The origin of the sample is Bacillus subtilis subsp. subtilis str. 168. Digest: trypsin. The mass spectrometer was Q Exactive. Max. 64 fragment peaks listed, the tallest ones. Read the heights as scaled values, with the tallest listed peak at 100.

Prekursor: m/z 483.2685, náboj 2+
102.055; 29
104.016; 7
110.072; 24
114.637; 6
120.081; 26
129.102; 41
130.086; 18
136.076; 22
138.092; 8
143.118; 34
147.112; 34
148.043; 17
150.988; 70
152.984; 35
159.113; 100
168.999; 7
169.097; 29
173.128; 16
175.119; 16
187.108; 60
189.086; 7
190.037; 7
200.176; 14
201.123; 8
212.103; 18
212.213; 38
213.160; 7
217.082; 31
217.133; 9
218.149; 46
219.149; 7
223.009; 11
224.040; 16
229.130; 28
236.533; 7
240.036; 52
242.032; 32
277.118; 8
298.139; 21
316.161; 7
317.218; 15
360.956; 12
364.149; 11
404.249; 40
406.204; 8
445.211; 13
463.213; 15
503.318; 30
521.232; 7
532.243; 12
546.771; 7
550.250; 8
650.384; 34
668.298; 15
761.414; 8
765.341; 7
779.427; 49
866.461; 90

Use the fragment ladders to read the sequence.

Precursor record: m/z 483.2685 | charge 2+ | neutral mass 964.522 Da.

y ions read from the C-terminal end; the starting point is water plus a proton (19.018):
y1 147.112: +128.094 = K
y2 218.149: +71.037 = A
y3 317.218: +99.069 = V
y4 404.249: +87.031 = S
y5 503.318: +99.069 = V
y6 650.384: +147.066 = F
y7 779.427: +129.043 = E
y8 866.461: +87.034 = S
From the last y ion to the intact peptide (MH+): 99.07 = V

From the N-terminus, the b series, with one proton (1.007) as its origin:
b2 187.108: +186.101 = a mass that would fit S + V
b4 463.213: +276.105 = a mass that would fit E + F

The peptide in the match is VSEFVSVAK, at 964.523 Da by calculation.

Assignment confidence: confident
Peak identities: y1 at 147.112, y2 at 218.149, y3 at 317.218, y4 at 404.249, y5 at 503.318, y6 at 650.384, y7 at 779.427, y8 at 866.461, b2 at 187.108, b4 at 463.213, y1-18 at 129.102, y1-17 at 130.086, y2-17 at 201.123, y7-18 at 761.414, b2-18 at 169.097, b3-18 at 298.139, b4-18 at 445.211, a2 at 159.113, internal-SE-28 at 189.086, internal-SE at 217.082, internal-EF at 277.118, internal-SEF at 364.149, imm E at 102.055, imm F at 120.081